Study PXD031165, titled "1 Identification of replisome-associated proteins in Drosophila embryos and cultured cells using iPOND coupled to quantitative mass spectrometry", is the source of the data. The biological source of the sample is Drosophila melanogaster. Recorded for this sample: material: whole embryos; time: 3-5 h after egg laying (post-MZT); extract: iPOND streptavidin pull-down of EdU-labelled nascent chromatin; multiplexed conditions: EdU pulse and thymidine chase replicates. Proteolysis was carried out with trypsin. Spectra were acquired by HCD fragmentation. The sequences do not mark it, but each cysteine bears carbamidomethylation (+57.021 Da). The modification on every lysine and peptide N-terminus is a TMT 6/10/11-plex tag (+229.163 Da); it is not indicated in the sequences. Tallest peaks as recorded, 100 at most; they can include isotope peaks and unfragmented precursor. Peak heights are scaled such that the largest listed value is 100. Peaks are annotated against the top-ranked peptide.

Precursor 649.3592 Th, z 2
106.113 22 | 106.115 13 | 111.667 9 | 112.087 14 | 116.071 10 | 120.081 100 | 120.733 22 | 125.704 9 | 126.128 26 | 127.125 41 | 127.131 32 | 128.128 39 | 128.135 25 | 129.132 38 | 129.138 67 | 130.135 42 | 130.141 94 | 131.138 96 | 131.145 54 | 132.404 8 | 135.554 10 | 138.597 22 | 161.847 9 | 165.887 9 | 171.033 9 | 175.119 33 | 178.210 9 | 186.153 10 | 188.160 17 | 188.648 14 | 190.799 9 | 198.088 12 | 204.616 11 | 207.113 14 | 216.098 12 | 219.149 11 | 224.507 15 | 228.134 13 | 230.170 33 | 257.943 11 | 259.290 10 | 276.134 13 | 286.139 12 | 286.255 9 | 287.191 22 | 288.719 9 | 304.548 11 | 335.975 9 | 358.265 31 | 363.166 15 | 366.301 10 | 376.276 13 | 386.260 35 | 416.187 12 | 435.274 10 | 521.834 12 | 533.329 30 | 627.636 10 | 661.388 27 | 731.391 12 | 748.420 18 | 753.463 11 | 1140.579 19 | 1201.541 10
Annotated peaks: 120.081 -> F immonium; 131.138 -> reporter; 130.141 -> reporter; 129.138 -> reporter; 131.145 -> reporter; 130.135 -> reporter; 127.125 -> reporter; 128.128 -> reporter; 129.132 -> reporter; 386.260 -> b2; 175.119 -> y1; 230.170 -> whole tag; 127.131 -> reporter; 358.265 -> a2; 533.329 -> b3; 661.388 -> b4; 126.128 -> reporter; 128.135 -> reporter; 287.191 -> b1; 748.420 -> b5; 363.166 -> FQS internal; 112.087 -> R-NH3 immonium; 731.391 -> b5-NH3
Rank 1: GVFQSFVER - secure, 98%
Modified residues: only the fixed ones | Formula: C57[13C]4H93N14[15N]O16 | Theoretical neutral mass: 1296.7029 Da | Intensity explained: 65% | Bond coverage: 6 of 8 | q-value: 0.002 | Protein: Protein strawberry notch (sno, A8JUV0) | Residues: 850-858 | Species: Drosophila melanogaster